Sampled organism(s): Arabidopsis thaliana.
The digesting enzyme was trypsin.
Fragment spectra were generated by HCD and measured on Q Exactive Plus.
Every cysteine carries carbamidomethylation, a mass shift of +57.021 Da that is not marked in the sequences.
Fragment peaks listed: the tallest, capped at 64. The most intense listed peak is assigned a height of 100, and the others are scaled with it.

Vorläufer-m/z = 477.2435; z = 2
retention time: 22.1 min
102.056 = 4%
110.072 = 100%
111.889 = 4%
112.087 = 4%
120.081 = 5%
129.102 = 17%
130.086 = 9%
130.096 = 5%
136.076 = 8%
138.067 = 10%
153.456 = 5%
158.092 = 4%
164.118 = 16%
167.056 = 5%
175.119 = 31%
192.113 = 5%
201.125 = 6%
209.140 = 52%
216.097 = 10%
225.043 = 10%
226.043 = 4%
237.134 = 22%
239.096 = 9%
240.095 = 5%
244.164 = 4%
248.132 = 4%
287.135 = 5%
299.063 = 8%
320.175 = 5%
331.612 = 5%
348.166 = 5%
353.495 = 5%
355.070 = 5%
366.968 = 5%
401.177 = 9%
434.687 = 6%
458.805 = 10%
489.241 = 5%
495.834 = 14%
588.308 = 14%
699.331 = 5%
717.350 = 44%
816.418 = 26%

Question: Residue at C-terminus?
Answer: That is arginine (R).

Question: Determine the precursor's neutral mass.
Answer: 952.472 Da. Working: subtract the proton mass 1.00728 from the m/z, then multiply by 2.

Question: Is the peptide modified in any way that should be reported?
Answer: No modifications to list.

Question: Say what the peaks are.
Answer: 175.119: y_1 +R; 489.241: y_4 +ANE; 588.308: y_5 +V; 717.350: y_6 +E; 816.418: y_7 +V; 237.134: b_2 +HV; 158.092: y_1-NH3; 287.135: y_2-NH3; 401.177: y_3-NH3; 348.166: b_3-H2O; 209.140: a_2; 102.056: immonium E; 110.072: immonium H; 112.087: immonium R-NH3

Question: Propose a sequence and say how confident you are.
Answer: HVEVANER
Conf.: secure, 99%

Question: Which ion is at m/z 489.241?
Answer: You are looking at y_4 at m/z 489.241, which corresponds to the last 4 residues (ANER), charge 1+.

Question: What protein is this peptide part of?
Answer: Protein PELOTA 1 (PEL1, Q9ZT87), residues 298 to 305; it is shared, with other genes numbering 2.